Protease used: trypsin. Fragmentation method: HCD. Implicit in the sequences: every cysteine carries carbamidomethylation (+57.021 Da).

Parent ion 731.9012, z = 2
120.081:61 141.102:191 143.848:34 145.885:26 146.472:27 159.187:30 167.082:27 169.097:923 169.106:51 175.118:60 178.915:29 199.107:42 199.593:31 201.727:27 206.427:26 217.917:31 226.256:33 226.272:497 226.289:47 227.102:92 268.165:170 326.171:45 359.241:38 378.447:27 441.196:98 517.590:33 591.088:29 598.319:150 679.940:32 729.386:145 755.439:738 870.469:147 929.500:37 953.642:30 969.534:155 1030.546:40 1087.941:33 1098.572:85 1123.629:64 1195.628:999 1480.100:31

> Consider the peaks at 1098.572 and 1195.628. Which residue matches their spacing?
Between the peaks lies a gap of 97.056, matching proline (P), for which the residue mass is 97.053.

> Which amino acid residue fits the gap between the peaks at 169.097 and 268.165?
The gap equals 99.068 and corresponds to valine (V), which has a residue mass of 99.068.

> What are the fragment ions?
[(175.118, "y1"), (359.241, "y3"), (755.439, "y7"), (870.469, "y8"), (969.534, "y9"), (1098.572, "y10"), (1195.628, "y11"), (598.319, "y11++"), (169.097, "b2"), (268.165, "b3"), (141.102, "a2"), (199.107, "int(PE-CO)"), (227.102, "int(PE)"), (326.171, "int(VPE)"), (441.196, "int(PEVD)")]

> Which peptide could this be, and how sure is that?
1) PAVPEVDPAVELAR (99%)

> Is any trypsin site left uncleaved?
The peptide contains none.